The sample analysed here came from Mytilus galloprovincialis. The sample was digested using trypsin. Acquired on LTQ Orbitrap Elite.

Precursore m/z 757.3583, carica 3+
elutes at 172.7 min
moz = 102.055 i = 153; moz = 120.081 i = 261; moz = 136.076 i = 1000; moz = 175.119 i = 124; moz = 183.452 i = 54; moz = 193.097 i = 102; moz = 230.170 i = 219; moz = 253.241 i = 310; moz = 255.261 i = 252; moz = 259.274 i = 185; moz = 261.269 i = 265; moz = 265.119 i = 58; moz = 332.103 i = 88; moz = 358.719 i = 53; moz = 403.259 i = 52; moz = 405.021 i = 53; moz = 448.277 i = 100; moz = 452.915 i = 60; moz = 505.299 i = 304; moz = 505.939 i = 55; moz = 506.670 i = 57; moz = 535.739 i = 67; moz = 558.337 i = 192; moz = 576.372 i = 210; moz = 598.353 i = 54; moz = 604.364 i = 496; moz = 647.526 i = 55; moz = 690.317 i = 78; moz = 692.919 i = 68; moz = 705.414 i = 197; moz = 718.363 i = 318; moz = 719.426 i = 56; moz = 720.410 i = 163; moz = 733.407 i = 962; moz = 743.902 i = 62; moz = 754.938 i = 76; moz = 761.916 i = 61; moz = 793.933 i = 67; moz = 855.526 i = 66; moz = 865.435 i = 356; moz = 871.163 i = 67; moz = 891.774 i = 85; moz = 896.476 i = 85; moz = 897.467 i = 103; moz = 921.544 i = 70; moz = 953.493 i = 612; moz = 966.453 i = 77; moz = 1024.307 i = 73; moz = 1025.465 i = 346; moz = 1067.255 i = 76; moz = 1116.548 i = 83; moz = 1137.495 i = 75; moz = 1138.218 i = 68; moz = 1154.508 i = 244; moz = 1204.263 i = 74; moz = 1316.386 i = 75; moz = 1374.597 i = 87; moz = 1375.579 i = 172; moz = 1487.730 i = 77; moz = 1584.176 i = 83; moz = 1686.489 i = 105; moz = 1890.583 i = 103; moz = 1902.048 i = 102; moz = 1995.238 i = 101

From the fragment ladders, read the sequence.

The precursor ion (m/z 757.3583, charge 3+) has a neutral mass of 2269.053 Da.

y series from the C-terminal end, starting value H2O + H+ (19.018):
y1 175.119: +156.101 = R
y ion 558.337: +383.218 = an unassigned stretch
y ion 718.363: +160.026 = C(+57.02)
y ion 865.435: +147.072 = F
y ion 1025.465: +160.030 = C(+57.02)
y ion 1154.508: +129.043 = E
y ion 1374.597: +220.089 = a gap that may be G + Y (this step gives no order)
Subtract the last y ion from the whole peptide (MH+): 895.46 = an unassigned stretch

The b ladder begins at 1.007 (a proton) and is read from the N-terminus:
b2 448.277: +447.270 = a gap that may be A + F, after taking off the terminal +229.16 (this step gives no order)
b3 505.299: +57.022 = G
b4 604.364: +99.065 = V
b5 733.407: +129.043 = E
b6 896.476: +163.069 = Y
b7 953.493: +57.017 = G
b8 1116.548: +163.055 = Y

Combined: [447.270 Da]GVEYGYEC[Carbamidomethyl]FC[Carbamidomethyl][383.218 Da]R. These steps give only the mass of each gap.

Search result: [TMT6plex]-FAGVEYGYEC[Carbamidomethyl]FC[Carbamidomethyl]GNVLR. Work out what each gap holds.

447.270 Da is [TMT6plex]-FA, whose residues add up to 447.268.
383.218 Da is GNVL, whose residues add up to 383.217.
Peptide mass: 2269.050 Da (calculated).

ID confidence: high, 99%
Identified fragments: 102.055 imm. E, 120.081 imm. F, 136.076 imm. Y, 175.119 y1, 230.170 cleaved tag, 332.103 int(C[Carbamidomethyl]GN), 448.277 b2, 505.299 b3, 558.337 y5, 576.372 a4, 604.364 b4, 705.414 a5, 718.363 y6, 733.407 b5, 865.435 y7, 896.476 b6, 953.493 b7, 1025.465 y8, 1116.548 b8, 1137.495 y9-17, 1154.508 y9, 1374.597 y11